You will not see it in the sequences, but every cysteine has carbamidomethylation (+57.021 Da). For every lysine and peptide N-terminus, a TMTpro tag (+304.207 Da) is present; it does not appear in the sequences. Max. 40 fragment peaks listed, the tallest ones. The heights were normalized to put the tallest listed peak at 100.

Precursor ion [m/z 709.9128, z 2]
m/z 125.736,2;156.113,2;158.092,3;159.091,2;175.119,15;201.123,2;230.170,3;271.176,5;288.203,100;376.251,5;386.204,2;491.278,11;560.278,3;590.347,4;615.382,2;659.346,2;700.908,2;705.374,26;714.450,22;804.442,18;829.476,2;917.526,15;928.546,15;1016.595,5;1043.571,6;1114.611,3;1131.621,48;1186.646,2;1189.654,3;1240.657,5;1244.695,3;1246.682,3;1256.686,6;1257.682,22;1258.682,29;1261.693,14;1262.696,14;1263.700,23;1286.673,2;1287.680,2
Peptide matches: {"ADVDVIVDLR": 0.99}
Error: +0.6 ppm; Explained intensity: 68%; Bond coverage: 9 of 9; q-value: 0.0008; Species: Mus musculus; Order not shown by the fragments: none
Assignments: 288.203: y2, 1131.621: b8, 705.374: b4, 714.450: y6, 804.442: b5, 175.119: y1, 928.546: y8, 917.526: b6, 491.278: b2, 1043.571: y9, 271.176: y2-NH3, 1016.595: b7, 376.251: b1, 590.347: b3, 158.092: y1-NH3, 1244.695: b9, 700.908: parent-H2O²⁺, 829.476: y7, 615.382: y5, 386.204: y3-NH3

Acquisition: The material is from Mus musculus. Sample details: extract: streptavidin-enriched biotinylated proteins; fraction: fraction 3. The digest was prepared with trypsin. Fragmentation was carried out by HCD.